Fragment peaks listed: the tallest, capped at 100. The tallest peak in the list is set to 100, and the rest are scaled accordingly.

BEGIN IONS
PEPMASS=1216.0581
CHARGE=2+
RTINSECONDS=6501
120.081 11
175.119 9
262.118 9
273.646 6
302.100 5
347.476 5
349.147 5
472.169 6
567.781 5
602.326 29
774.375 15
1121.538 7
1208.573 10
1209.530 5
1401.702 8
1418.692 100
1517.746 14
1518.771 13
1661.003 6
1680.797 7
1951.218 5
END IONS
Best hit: FNSDDATYVPISAFEGDNIAER [highly likely, 90%]
Elemental formula: C106H155N27O39; Calculated monoisotopic mass: 2430.0975 Da; Mass error: +1.7 ppm; Share of listed intensity explained: 79%; Bonds covered: 10 of 21; Measured neutral mass: 2430.102 Da; Stretches of unproven order: F1-N2, D4-T7, P10-I11, A13-E15, G16-D17, N18-E21
Labelled peaks:
  120.08 imm F
  175.12 y1
  262.12 b2
  302.10 internal-DDA
  349.15 b3
  602.33 y5
  774.38 y7
  1121.54 y10
  1208.57 y11
  1418.69 y13
  1517.75 y14
  1680.80 y15

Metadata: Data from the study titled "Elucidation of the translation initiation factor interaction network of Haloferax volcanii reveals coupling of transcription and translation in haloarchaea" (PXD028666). Sampled organism(s): Haloferax volcanii. Sample details: material: cytoplasmic extract, nickel affinity eluate; extract: His6-tag co-affinity isolation, tryptic digest. The sample was digested using trypsin. The instrument was LTQ Orbitrap Velos, and the fragmentation method was HCD.